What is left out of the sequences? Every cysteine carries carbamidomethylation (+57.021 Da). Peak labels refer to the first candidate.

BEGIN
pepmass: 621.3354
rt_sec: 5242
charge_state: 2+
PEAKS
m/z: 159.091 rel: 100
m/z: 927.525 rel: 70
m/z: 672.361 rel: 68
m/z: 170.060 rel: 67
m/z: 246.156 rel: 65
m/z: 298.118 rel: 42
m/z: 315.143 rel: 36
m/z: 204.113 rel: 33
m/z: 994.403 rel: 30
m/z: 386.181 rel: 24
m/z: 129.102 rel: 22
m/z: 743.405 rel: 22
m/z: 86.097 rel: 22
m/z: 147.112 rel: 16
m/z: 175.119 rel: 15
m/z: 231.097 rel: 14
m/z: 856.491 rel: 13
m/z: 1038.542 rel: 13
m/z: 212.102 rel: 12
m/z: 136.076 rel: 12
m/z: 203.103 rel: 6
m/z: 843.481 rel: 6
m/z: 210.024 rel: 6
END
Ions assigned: 147.11 [y1], 672.36 [y6], 743.41 [y7], 856.49 [y8], 927.53 [y9], 315.14 [b2], 386.18 [b3], 129.10 [y1-H2O], 1038.54 [y10-NH3], 298.12 [b2-NH3], 86.10 [immonium L/I], 159.09 [immonium W]
Leading candidate: WQALAPQATQK
ID confidence: 0.99
Error: -0.1 ppm
Backbone bonds with an ion: 5 of 10
Source protein: Lipoprotein (PP_3014, Q88II5)
Residues: 56-66
Protein's organism: Pseudomonas putida
Precursor neutral mass: 1240.656 Da

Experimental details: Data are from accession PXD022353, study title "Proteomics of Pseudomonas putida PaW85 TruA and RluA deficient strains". The sample was prepared from Pseudomonas putida KT2440. Experimental condition: strain: PaW85 (KT2440 isogenic); material: whole cells; genotype: wild type; medium: M9 glucose + casamino acids; time: mid-log phase. Cleavage enzyme: trypsin. The experiment used LTQ Orbitrap XL as its mass spectrometer.